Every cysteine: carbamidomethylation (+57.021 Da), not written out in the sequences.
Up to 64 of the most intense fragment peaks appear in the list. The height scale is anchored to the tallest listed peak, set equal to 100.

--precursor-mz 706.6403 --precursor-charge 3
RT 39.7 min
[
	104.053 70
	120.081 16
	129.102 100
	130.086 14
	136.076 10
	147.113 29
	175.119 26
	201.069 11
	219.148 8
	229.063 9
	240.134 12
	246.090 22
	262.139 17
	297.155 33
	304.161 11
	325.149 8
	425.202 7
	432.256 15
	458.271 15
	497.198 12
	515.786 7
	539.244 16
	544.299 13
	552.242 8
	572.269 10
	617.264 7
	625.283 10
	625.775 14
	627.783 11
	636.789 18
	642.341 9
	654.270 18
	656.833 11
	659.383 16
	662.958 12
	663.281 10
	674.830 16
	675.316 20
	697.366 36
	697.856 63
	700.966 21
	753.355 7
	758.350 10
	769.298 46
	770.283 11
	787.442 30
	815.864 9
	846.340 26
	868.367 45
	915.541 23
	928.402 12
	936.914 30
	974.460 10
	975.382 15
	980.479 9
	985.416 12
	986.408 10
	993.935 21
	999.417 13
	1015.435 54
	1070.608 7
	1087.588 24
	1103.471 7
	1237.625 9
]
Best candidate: MNNQDKDEKFVDDNYDK
Confidence in the match: high, 99%
Mods: none
Theoretical neutral mass: 2116.9008 Da
Mass error: -0.8 ppm
Backbone bonds with an ion: 14 of 16
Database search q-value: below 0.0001
Protein: Trigger factor (tig, A0A414ZV32)
Position in protein: 332-348
Species: Bacteroides intestinalis
Residues whose order the peaks leave open: N3-Q4, K6-D7
Assigned peaks: y1 = 147.113, y2 = 262.139, y3 = 425.202, y4 = 539.244, y5 = 654.270, y6 = 769.298, y7 = 868.367, y8 = 1015.435, y9++ = 572.269, y10++ = 636.789, y12++ = 758.350, y13++ = 815.864, y15++ = 936.914, y16++ = 993.935, y16+++ = 662.958, b2 = 246.090, b7 = 846.340, b8 = 975.382, b9 = 1103.471, b9++ = 552.242, b10++ = 625.775, b11++ = 675.316, b16++ = 986.408, y1-H2O = 129.102, y1-NH3 = 130.086, y10-H2O++ = 627.783, y15-NH3++ = 928.402, y16-NH3++ = 985.416, b2-NH3 = 229.063, b10-NH3++ = 617.264, prec-NH3+++ = 700.966, imm. M = 104.053, imm. F = 120.081, imm. Y = 136.076

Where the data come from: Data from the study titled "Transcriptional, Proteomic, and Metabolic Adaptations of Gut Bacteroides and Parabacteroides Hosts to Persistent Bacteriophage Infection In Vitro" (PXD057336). Peptides were produced with trypsin as the protease. The mass spectrometer used was Orbitrap Exploris 480, with HCD as the fragmentation method.